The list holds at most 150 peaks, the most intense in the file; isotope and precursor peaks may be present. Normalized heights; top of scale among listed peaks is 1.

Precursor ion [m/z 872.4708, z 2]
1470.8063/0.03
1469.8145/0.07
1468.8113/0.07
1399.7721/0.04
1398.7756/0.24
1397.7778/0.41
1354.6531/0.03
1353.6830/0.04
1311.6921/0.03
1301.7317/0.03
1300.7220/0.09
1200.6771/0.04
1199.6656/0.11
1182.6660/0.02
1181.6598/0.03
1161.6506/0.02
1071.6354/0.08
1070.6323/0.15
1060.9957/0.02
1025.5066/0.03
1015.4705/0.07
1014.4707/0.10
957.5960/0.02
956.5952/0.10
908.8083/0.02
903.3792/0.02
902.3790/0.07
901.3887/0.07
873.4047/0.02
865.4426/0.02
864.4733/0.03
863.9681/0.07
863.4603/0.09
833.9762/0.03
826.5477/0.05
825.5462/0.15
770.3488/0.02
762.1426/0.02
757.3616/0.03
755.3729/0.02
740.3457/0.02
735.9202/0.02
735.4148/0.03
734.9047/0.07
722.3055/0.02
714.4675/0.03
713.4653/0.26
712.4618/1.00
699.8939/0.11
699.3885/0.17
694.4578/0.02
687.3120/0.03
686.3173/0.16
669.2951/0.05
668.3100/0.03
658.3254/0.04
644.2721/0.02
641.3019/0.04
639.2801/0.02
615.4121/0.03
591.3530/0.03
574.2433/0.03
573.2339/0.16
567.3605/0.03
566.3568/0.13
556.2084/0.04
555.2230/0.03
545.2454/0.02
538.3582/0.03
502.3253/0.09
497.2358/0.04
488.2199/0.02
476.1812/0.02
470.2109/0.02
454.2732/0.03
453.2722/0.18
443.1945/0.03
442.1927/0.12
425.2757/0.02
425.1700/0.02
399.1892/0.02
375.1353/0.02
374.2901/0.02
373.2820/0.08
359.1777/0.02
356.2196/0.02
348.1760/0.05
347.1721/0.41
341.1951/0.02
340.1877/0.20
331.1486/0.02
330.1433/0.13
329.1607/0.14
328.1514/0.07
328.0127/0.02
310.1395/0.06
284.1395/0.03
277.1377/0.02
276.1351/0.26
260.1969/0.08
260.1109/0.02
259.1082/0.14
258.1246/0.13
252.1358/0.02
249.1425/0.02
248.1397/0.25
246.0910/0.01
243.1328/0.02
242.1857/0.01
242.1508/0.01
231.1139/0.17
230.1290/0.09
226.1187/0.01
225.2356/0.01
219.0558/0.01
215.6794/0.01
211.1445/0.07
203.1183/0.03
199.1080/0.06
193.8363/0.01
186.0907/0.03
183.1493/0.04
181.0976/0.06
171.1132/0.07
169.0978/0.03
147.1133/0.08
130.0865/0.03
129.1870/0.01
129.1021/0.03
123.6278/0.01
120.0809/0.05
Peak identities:
Imm-F: 120.08
y1-H2O: 129.10
y1-NH3: 130.09
y1: 147.11
internal-AP: 169.10
internal-PT-CO: 171.11
internal-PT-H2O: 181.10
internal-IP-CO: 183.15
internal-PT: 199.11
internal-IP: 211.14
y2-H2O: 242.19
internal-IE: 243.13
internal-NM: 246.09
a2: 248.14
a2 isotope: 249.14
b2-H2O: 258.12
b2-NH3: 259.11
b2-NH3 isotope: 260.11
y2: 260.20
b2: 276.14
b2 isotope: 277.14
internal-PTE-H2O: 310.14
internal-PTE: 328.15
b3-H2O: 329.16
b3-NH3: 330.14
b3-NH3 isotope: 331.15
internal-PIE: 340.19
b3: 347.17
b3 isotope: 348.18
internal-IEL: 356.22
internal-NMI: 359.18
y3: 373.28
internal-ENM: 375.14
internal-APTE: 399.19
internal-PTEN: 442.19
internal-PTEN isotope: 443.19
internal-IPIE: 453.27
internal-IPIE isotope: 454.27
internal-TENM: 476.18
internal-ENMI: 488.22
y4: 502.33
internal-PIELL: 566.36
internal-PIELL isotope: 567.36
internal-PTENM: 573.23
y5: 615.41
internal-PTENMI: 686.32
y6-H2O: 694.46
y12++: 699.39
y12++ isotope: 699.89
y6: 712.46
y6 isotope: 713.47
y6 2nd isotope: 714.47
y13++: 734.90
b7-H2O: 770.35
y7: 825.55
y7 isotope: 826.55
precursor-H2O++: 863.46
precursor-H2O++ isotope: 863.97
precursor-H2O++ 2nd isotope: 864.47
b8-H2O: 901.39
b8-NH3: 902.38
b8-NH3 isotope: 903.38
y8: 956.60
y8 isotope: 957.60
b9-H2O: 1014.47
b9-H2O isotope: 1015.47
y9: 1070.63
y9 isotope: 1071.64
y10-H2O: 1181.66
y10-H2O isotope: 1182.67
y10: 1199.67
y10 isotope: 1200.68
y11: 1300.72
y11 isotope: 1301.73
y12: 1397.78
y12 isotope: 1398.78
y12 2nd isotope: 1399.77
y13: 1468.81
y13 isotope: 1469.81
y13 2nd isotope: 1470.81
Candidates: {"QFAPTENMIPIELLK": "very strong, 99%"}
Chemical formula: C80H130N18O23S; Calculated mass: 1742.9277 Da; Backbone bonds with an ion: 13 of 14; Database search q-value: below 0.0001; From protein: TipA protein (FUG_LOCUS245023, A0A2H3FVC0); Protein positions: 141-155

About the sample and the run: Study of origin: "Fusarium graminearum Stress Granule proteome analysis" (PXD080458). Sampled organism(s): Fusarium graminearum. Experimental condition: extract: stress granule-enriched fraction. The digestion used trypsin. Analysis was carried out on Q Exactive.